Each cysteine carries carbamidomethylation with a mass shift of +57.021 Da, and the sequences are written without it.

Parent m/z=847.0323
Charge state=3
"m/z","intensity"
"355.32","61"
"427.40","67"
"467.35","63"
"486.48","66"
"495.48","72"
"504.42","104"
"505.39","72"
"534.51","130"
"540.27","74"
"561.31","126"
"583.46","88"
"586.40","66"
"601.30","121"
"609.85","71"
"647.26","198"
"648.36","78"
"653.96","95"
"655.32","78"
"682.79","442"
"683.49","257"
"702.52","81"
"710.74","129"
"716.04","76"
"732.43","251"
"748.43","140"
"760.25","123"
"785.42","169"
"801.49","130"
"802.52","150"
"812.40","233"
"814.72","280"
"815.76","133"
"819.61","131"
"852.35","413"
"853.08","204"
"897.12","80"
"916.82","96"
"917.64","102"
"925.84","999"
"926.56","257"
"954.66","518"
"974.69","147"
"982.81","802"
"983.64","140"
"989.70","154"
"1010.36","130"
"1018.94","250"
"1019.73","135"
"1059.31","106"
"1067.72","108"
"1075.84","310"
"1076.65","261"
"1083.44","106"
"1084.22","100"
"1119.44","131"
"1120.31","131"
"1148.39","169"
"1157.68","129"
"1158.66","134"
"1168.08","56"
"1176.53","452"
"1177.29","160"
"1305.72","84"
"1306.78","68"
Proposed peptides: unassigned

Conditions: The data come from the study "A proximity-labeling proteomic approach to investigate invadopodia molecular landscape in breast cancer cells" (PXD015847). The material is from Homo sapiens. Digestion: trypsin. Measurements were performed with LTQ Orbitrap Velos as the instrument. Fragment tolerance: 0.5 m/z.